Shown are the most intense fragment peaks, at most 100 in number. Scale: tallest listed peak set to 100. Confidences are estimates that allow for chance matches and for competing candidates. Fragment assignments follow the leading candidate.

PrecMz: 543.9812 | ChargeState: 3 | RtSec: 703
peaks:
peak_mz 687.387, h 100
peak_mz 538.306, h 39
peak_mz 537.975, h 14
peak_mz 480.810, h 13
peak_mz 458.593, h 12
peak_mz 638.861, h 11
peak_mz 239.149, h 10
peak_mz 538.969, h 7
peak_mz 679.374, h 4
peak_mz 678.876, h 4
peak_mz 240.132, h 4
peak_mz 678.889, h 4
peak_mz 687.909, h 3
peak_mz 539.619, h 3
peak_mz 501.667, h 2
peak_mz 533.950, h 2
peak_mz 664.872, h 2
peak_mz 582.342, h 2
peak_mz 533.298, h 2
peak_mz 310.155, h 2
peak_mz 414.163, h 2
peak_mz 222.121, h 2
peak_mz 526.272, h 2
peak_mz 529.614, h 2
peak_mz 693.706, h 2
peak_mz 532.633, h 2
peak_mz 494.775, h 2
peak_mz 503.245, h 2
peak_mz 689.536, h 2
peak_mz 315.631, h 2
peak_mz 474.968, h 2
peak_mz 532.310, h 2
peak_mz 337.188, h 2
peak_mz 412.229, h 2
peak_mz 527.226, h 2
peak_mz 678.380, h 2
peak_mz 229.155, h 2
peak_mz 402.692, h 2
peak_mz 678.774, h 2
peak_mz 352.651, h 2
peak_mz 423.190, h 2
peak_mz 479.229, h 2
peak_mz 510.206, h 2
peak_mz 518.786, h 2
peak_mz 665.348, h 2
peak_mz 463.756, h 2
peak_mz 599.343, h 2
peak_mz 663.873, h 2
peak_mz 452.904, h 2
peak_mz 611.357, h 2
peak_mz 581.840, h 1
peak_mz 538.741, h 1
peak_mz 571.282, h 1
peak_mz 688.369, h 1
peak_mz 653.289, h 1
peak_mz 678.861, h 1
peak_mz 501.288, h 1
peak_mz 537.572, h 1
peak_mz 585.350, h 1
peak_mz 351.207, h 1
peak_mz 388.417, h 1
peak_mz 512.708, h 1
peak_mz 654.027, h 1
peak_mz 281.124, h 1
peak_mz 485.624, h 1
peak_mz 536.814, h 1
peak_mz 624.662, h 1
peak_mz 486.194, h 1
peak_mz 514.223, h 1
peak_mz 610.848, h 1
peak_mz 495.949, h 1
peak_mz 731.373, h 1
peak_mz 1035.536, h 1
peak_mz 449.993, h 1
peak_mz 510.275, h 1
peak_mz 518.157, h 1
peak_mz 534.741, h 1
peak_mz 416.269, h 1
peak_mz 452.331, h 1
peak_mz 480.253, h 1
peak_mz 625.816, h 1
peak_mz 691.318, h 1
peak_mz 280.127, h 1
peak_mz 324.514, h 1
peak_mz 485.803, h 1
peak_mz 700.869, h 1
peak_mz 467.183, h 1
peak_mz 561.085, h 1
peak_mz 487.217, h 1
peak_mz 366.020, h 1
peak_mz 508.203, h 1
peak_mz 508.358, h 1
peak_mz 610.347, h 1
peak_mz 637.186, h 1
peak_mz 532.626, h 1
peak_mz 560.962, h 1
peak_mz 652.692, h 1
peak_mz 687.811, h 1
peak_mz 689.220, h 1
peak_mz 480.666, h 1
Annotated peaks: b2-18 239.149 | b2-17 240.132 | b3-17 337.188 | int. PGGSD 414.163 | y12(3+) 458.593 | y7(2+) 480.810 | parent-18(3+) 537.975 | parent-17(3+) 538.306 | y9(2+) 581.840 | y10(2+) 610.347 | y10(2+)+i 610.848 | y11(2+) 638.861 | b7-17 653.289 | y12-18(2+) 678.380 | y12-17(2+) 678.876 | y12-17(2+)+i 679.374 | y12(2+) 687.387
Rank 1: QKPGGSDFLRKRLQ [0.90]
Chemical formula: C71H120N24O20
Bonds covered: 5 of 13
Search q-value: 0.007
Source protein: cAMP-regulated phosphoprotein 19 (Arpp19, P56212)
Location: 41-54
Taxon: Mus musculus
Precursor neutral mass: 1628.922 Da

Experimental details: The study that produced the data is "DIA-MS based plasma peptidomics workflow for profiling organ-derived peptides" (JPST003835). Organism(s): Mus musculus. Conditions of this sample: material: cerebellum; extract: endogenous peptide extract. Data were acquired on peptides that had not been treated with a protease. The measurements were made on timsTOF HT.